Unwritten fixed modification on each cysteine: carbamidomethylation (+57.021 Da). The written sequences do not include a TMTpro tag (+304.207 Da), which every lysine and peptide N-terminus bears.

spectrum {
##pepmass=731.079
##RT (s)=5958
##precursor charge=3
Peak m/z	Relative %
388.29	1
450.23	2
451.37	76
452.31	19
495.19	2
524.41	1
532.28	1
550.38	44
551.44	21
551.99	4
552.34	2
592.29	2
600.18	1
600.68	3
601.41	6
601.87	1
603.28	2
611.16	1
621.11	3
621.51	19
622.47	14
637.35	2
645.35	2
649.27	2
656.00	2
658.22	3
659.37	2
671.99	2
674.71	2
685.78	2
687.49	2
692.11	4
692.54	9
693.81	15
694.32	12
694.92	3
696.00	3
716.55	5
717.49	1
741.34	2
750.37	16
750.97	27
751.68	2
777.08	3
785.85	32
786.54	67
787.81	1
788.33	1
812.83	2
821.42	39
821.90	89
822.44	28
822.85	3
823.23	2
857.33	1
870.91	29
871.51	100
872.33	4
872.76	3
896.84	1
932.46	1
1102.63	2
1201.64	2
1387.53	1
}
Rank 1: N(deam)GFYGSGLVDALAAVK
Reliability: 60%
Measured neutral mass: 2190.215 Da
Peak identities:
821.90,b_14^2+
451.37,y_1
550.38,y_2
785.85,b_13^2+
870.91,b_15^2+
621.51,y_3
452.31,y_1 13C
750.37,b_12^2+
693.81,b_11^2+
692.54,y_4
777.08,b_13-18^2+
649.27,b_10-18^2+
674.71,y_11^2+

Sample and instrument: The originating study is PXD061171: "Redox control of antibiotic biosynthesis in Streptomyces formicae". The sample was prepared from Streptomyces formicae. Sample conditions: material: whole-cell biomass; medium: SFM agar; time: 5 days growth. Proteins were proteolysed with trypsin. Recorded with CID fragmentation (instrument: Orbitrap Eclipse). MS2 resolution: low (0.5 m/z tolerance).